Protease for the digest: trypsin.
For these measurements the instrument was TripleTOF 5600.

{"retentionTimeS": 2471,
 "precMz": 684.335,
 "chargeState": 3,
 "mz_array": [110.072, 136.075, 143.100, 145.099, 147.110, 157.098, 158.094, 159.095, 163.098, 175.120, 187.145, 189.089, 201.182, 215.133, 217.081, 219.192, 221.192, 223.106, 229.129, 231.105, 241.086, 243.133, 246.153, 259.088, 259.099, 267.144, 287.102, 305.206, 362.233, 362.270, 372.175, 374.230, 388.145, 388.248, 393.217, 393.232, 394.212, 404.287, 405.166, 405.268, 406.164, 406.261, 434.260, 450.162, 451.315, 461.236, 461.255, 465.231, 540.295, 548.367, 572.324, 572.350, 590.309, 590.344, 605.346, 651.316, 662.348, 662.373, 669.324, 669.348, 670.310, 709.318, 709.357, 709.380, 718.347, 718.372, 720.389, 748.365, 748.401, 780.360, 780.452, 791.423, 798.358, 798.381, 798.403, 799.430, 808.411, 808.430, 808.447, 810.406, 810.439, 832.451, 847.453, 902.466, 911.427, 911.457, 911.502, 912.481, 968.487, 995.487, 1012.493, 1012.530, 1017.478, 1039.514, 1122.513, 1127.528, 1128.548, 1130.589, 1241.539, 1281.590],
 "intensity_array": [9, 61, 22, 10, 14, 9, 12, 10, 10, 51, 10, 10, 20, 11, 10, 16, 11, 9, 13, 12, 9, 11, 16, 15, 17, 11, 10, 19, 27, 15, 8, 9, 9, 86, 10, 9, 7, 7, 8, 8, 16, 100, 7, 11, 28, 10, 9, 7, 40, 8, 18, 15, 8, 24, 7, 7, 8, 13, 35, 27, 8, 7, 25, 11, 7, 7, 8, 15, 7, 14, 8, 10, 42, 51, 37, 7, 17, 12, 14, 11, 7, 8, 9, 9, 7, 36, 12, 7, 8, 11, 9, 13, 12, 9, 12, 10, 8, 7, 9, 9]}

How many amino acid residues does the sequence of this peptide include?
Number of residues: 15.

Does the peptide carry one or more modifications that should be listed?
Yes, list an iTRAQ 8-plex tag on the N-terminus.

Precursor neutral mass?
Using (m/z − 1.00728) × 3, the mass is 2049.983 Da.

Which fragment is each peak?
mz,ion
406.261,b1
136.075,Y immonium
175.120,y1
798.381,y6
540.295,y4
911.457,y7
669.324,y5
590.344,b3
572.324,b3-H2O
246.153,y2
406.164,EEF internal
780.360,y6-H2O
229.129,y2-NH3
158.094,y1-NH3
995.487,y8-NH3
450.162,YGND internal
287.102,GND internal
1127.528,y9
393.232,y3
1012.493,y8
1281.590,y11-NH3
388.145,GNDT internal
1039.514,b7
372.175,LEE internal
810.439,b5
651.316,y5-H2O

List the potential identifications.
[iTRAQ8plex]-TPSYGNDTLEEFFAR
Probability: 0.99